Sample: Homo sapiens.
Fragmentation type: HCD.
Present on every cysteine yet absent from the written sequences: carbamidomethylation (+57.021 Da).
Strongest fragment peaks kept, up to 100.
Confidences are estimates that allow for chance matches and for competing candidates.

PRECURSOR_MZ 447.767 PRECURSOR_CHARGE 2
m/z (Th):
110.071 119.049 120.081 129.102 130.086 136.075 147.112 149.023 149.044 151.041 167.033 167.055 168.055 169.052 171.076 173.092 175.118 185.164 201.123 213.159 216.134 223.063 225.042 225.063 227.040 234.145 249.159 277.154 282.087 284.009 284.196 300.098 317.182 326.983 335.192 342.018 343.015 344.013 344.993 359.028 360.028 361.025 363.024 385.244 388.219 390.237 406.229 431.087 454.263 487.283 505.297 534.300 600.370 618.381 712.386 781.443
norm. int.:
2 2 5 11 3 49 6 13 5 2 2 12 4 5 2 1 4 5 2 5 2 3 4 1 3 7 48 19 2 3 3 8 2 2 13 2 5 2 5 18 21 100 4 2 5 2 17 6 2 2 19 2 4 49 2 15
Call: LYLVATSK
Chance of being right: 99%
Other contenders: none found
PTMs: none | Calculated mass: 893.5222 Da | Intensity explained: 53% | From protein: AP-1 complex subunit mu-1 (AP1M1, Q9BXS5) | Protein positions: 65-72
Matched peaks: 129.102 = y1-H2O; 130.086 = y1-NH3; 136.075 = Imm-Y; 147.112 = y1; 173.092 = AT internal; 185.164 = LV-CO internal; 213.159 = LV internal; 216.134 = y2-H2O; 234.145 = y2; 249.159 = a2; 277.154 = b2; 284.196 = LVA internal; 317.182 = y3-H2O; 335.192 = y3; 385.244 = LVAT internal; 388.219 = y4-H2O; 390.237 = b3; 406.229 = y4; 487.283 = y5-H2O; 505.297 = y5; 600.370 = y6-H2O; 618.381 = y6; 781.443 = y7